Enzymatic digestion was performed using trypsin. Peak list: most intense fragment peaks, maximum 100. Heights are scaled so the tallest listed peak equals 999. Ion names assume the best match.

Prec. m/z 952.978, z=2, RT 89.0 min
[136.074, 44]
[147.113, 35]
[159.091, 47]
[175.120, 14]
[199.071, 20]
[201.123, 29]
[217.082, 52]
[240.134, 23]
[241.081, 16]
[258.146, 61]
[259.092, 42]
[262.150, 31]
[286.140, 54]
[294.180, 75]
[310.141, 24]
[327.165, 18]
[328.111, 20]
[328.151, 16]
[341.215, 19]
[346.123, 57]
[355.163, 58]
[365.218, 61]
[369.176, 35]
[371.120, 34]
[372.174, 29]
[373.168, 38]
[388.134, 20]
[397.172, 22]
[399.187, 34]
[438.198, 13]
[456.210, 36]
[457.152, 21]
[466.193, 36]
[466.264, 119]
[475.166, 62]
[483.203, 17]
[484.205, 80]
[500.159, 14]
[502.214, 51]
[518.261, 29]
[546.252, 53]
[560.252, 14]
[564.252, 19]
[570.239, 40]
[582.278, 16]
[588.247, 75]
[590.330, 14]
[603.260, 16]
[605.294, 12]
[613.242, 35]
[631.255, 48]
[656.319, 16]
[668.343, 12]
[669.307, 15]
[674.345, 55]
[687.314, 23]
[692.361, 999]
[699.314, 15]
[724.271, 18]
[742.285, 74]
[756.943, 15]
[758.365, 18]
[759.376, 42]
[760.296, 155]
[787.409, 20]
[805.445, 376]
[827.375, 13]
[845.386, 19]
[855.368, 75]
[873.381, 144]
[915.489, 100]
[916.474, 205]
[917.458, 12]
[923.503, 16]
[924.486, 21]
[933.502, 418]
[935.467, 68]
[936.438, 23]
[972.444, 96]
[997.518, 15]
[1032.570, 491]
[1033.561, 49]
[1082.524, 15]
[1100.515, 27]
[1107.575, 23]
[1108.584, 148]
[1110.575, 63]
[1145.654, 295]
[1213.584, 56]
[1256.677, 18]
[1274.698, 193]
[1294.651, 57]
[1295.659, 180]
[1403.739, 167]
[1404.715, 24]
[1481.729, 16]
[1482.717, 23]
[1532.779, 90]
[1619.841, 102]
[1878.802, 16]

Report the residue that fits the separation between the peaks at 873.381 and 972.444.
That is a gap of 99.063, so it matches valine (V) (residue mass 99.068).

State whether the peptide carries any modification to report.
Yes, it is modified: deamidation on N1.

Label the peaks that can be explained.
  147.113 y1 +K
  294.180 y2 +F
  365.218 y3 +A
  466.264 y4 +T
  692.361 y6 +PE
  805.445 y7 +L
  933.502 y8 +Q
  1032.570 y9 +V
  1145.654 y10 +L
  1274.698 y11 +E
  1403.739 y12 +E
  1532.779 y13 +E
  286.140 b3 +N(deam)GI
  373.168 b4 +S
  502.214 b5 +E
  631.255 b6 +E
  760.296 b7 +E
  873.381 b8 +L
  972.444 b9 +V
  1100.515 b10 +Q
  1213.584 b11 +L
  674.345 y6-18
  915.489 y8-18
  916.474 y8-17
  1256.677 y11-18
  355.163 b4-18
  484.205 b5-18
  613.242 b6-18
  742.285 b7-18
  855.368 b8-18
  258.146 a3
  603.260 a6
  845.386 a8
  199.071 int SE-18
  201.123 int IS
  217.082 int SE
  241.081 int EE-18
  259.092 int EE
  310.141 int PET-18
  328.111 int SEE-18
  328.151 int PET
  341.215 int LVQ
  346.123 int SEE
  372.174 int EEL
  388.134 int EEE
  399.187 int PETA
  475.166 int SEEE
  546.252 int PETAF

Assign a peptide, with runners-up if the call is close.
N(deam)GISEEELVQLPETAFK
Chance of being right: 99%
Other candidates: none